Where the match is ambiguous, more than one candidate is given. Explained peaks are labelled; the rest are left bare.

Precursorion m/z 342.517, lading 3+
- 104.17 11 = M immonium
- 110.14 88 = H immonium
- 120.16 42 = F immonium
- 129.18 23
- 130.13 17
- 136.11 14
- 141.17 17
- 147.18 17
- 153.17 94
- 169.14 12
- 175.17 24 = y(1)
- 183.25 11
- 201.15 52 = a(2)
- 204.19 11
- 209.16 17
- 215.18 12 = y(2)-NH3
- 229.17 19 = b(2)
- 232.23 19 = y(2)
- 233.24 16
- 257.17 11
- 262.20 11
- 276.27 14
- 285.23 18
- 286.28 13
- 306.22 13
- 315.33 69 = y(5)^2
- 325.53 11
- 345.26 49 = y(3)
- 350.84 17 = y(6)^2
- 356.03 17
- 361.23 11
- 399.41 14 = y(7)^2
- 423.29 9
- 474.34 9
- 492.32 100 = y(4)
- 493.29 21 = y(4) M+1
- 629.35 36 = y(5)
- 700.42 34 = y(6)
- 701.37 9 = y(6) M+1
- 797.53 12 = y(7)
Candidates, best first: {"PMPAHFIGR": "99%"}
Mods: none; Chemical formula: C47H72N14O10S; Calculated mass: 1024.5277 Da; Explained intensity: 62%; Cleavages seen: 7 of 8; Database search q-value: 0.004; From protein: Obscurin (OBSCN, Q5VST9); Location: 3359-3367; Protein's organism: Homo sapiens; Measured neutral mass: 1024.529 Da; Residues whose order the peaks leave open: P1-M2

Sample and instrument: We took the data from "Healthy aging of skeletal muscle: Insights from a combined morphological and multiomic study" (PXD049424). The specimen is from Homo sapiens. Experimental condition: material: skeletal muscle biopsy; clinical group: healthy (no neuromuscular disorder); extract: whole tissue protein lysate, tryptic digest. Digest: trypsin. Note that the data were acquired on Orbitrap Fusion Lumos with HCD fragmentation. Fragments were measured at unit resolution, so match them within 0.5 m/z.